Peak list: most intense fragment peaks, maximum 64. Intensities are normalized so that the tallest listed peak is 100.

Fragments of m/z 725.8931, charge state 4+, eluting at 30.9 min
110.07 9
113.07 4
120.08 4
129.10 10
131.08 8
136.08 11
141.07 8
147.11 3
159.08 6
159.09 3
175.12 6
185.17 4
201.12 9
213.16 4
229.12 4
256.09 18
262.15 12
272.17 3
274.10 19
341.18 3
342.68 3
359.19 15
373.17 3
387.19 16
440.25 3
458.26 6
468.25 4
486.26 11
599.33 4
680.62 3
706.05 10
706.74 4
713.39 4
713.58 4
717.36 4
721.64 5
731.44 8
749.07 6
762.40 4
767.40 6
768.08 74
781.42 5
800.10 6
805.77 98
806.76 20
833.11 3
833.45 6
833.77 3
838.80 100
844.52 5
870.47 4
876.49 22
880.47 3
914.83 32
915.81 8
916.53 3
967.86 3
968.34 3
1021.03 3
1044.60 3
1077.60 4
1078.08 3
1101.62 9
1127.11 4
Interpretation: GTDIVLGEGVRELGGLHILGTERHESR - 90%
Formula: C123H206N40O41
Calculated mass: 2899.5264 Da
Precursor mass error: +5.8 ppm
Intensity explained: 75%
Protein match: Protein translocase subunit SecA (secA, Q72DV4)
Position in protein: 492-518
Protein's organism: Nitratidesulfovibrio vulgaris
Neutral mass: 2899.543 Da
Peaks accounted for:
y1 +R: 175.12
y2 +S: 262.15
y5^2 +RHE: 342.68
y14^2: 781.42
y19^3: 706.05
y20^3 +E: 749.07
y21^3 +G: 768.08
y22^3 +L: 805.77
y23^3 +V: 838.80
y24^3 +I: 876.49
y25^3 +D: 914.83
b2 +GT: 159.08
b3 +D: 274.10
b4 +I: 387.19
b5 +V: 486.26
b25^3: 880.47
b2-18: 141.07
b3-18: 256.09
b5-18: 468.25
b8-18: 767.40
a2: 131.08
a4: 359.19
a5: 458.26
precursor-17^4: 721.64
int IV-28: 185.17
int DI-28: 201.12
int IV: 213.16
int DI: 229.12
immonium H: 110.07
Probably co-isolated: VSYGEAITVEALAK (2+, m/z 725.90): y1 147.11, y7 731.44, y8 844.52, y10 1044.60, y11 1101.62

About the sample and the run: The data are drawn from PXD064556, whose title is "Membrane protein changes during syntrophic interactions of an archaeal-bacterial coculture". Species in the dataset: Nitratidesulfovibrio vulgaris str. Hildenborough and Methanococcus maripaludis S2. Sample details: material: whole cells; medium: CCMA medium, anaerobic, 37 °C; time: stationary phase. The proteins were cleaved with trypsin. Instrument = Orbitrap Exploris 480; fragmentation = HCD.